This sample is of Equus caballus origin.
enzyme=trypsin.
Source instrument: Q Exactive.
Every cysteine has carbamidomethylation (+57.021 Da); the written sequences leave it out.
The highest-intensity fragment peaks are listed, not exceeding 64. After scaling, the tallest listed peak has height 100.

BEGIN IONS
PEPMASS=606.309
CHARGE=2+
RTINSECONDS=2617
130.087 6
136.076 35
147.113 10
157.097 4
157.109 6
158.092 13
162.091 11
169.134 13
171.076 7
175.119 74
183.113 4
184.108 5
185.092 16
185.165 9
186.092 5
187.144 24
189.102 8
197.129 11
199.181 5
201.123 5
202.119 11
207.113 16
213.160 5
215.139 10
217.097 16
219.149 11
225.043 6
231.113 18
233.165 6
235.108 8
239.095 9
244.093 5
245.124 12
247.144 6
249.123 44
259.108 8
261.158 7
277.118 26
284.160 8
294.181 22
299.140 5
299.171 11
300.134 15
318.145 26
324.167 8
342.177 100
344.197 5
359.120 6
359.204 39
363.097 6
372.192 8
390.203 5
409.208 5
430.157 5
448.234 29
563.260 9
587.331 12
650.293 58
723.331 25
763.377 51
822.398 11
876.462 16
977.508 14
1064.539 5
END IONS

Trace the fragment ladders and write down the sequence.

The precursor appears at m/z 606.309 with charge 2+; its neutral mass is 1210.603 Da.

Here is the y series, read from the C-terminus and starting from water plus a proton (19.018):
y1 175.119: +156.101 = R
y3 448.234: +273.115 = tentatively C(+57.02) + L/I, or S + W, order unknown
y4 563.260: +115.026 = D
y5 650.293: +87.033 = S
y6 763.377: +113.084 = L/I
y7 876.462: +113.085 = L/I
y8 977.508: +101.046 = T
y9 1064.539: +87.031 = S
Final y -> MH+: 147.07 = F

Sequence with mass gaps: FSTLLSD{273.115}R. Any L could be I.

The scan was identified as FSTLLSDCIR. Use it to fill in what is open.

Gap 273.115 -> C(cam)I (273.115)
Its calculated mass is 1210.602 Da, and the precursor gives 1210.603.

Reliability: very high
Fragment matches: {"y(1)": 175.12, "y(3)": 448.23, "y(4)": 563.26, "y(5)": 650.29, "y(6)": 763.38, "y(7)": 876.46, "y(8)": 977.51, "y(9)": 1064.54, "b(2)": 235.11, "y(1)-H2O": 157.11, "y(1)-NH3": 158.09, "b(2)-H2O": 217.10, "b(3)-H2O": 318.15, "a(2)": 207.11, "SDC internal": 363.10}